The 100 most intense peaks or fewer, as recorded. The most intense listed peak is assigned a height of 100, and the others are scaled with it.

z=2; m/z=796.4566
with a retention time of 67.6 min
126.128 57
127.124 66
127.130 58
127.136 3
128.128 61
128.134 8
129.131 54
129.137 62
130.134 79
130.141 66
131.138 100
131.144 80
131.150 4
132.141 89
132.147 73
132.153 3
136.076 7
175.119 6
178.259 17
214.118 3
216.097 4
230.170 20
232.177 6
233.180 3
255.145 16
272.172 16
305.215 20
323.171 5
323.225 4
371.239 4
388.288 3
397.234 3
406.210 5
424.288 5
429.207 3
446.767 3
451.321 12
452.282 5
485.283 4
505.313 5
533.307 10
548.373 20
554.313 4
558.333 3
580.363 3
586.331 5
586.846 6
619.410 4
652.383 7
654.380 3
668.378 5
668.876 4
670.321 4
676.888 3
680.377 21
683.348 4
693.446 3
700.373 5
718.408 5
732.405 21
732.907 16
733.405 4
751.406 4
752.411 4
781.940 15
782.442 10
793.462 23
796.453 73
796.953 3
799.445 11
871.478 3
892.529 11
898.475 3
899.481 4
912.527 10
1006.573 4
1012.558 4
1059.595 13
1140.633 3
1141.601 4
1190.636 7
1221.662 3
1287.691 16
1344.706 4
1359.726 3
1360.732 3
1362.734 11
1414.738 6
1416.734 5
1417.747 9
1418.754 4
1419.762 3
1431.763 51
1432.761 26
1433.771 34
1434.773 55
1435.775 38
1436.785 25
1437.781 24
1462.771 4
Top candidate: (tmtpro)-PMFIVNTNVPR
ID confidence: 0.90
Formula: C66[13C]7H119N17[15N]2O18S | Monoisotopic mass: 1590.8877 Da | Matched intensity: 66% | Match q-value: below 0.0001 | Species: Mus musculus | Neutral mass: 1590.899 Da | Order taken from the database: none
What each peak is:
y1 175.119
y2 272.172
y3 371.239
y4 485.283
y5 586.331
y6 700.373
y7 799.445
y8 912.527
y9 1059.595
y10 1190.636
b2 533.307
b3 680.377
b4 793.462
b5 892.529
b6 1006.573
b8 1221.662
y2-17 255.145
y6-17 683.348
a2 505.313
a3 652.383
precursor(2+) 796.453
internal VNTN 429.207
cleaved tag 305.215
tag reporter 126.128
tag reporter 127.124
tag reporter 127.130
tag reporter 127.136
tag reporter 128.128
tag reporter 128.134
tag reporter 129.131
tag reporter 129.137
tag reporter 130.134
tag reporter 130.141
tag reporter 131.138
tag reporter 131.144
tag reporter 131.150
tag reporter 132.141
tag reporter 132.147
tag reporter 132.153
precursor(2+) isotope 796.953

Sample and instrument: Sample origin: Mus musculus. Conditions of this sample: material: heart. The digestion used trypsin. Precursors were fragmented using HCD; instrument: Orbitrap Fusion Lumos.